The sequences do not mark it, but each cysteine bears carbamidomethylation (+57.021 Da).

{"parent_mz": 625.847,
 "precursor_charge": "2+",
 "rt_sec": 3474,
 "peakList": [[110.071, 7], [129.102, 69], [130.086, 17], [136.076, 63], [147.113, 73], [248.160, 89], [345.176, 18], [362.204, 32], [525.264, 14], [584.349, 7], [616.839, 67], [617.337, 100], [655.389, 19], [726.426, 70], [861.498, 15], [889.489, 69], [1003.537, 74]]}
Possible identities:
#1 GRTIGVAAYNTK (confident)
Explained intensity: 99%; Backbone bonds with an ion: 6 of 11; Protein match: NADH-quinone oxidoreductase subunit C/D (nuoC, Q88FH5); Residues the ladder does not order: G1-V6
Labelled peaks:
617.337 precursor-17(2+)
248.160 y2
1003.537 b10
147.113 y1
726.426 b8
889.489 b9
129.102 y1-18
616.839 precursor-18(2+)
136.076 Imm-Y
362.204 y3
655.389 b7
345.176 y3-17
130.086 y1-17
861.498 a9
525.264 y4
584.349 b6

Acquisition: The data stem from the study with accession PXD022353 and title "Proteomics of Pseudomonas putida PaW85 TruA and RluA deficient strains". Derived from Pseudomonas putida KT2440. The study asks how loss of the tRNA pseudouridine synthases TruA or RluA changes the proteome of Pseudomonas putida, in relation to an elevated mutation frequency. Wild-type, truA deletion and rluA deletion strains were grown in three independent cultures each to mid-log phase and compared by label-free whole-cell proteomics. Sample details: strain: PaW85 (KT2440 isogenic); material: whole cells; genotype: truA deletion; medium: M9 glucose + casamino acids; time: mid-log phase. The peptides result from digestion with trypsin. Mass spectrometer used: LTQ Orbitrap XL.